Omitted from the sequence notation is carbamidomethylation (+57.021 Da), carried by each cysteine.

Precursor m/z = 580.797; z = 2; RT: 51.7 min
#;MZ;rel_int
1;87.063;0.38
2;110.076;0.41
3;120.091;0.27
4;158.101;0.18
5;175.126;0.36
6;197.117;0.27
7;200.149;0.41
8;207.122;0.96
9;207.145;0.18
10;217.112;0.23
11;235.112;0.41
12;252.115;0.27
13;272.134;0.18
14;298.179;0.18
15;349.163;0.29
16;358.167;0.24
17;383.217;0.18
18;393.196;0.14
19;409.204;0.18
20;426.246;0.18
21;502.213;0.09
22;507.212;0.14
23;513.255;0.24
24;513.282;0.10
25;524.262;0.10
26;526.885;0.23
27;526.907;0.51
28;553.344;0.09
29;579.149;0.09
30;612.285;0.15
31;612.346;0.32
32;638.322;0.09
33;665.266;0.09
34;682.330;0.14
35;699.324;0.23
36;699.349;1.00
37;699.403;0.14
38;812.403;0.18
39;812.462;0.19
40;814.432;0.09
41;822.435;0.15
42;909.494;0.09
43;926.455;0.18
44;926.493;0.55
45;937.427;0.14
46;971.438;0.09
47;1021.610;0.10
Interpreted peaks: 235.112 is b2, 272.134 is y2-NH3, 513.255 is y4, 682.330 is y6-NH3, 699.349 is y6, 926.493 is y8
Possible peptides:
* SFNISVSHNR	90%
Calculated mass: 1159.5734 Da
Backbone bonds with an ion: 3 of 9
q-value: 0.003
Protein match: GTPase Der (der, O25505)
Position in protein: 145-154
Taxon: Helicobacter pylori
Observed mass: 1159.579 Da
Stretches of unproven order: S1-F2, N3-I4, S5-V6, S7-R10

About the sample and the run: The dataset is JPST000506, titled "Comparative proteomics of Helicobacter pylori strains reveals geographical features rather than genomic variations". Sample details: organism: Helicobacter pylori. Cleavage enzyme: trypsin.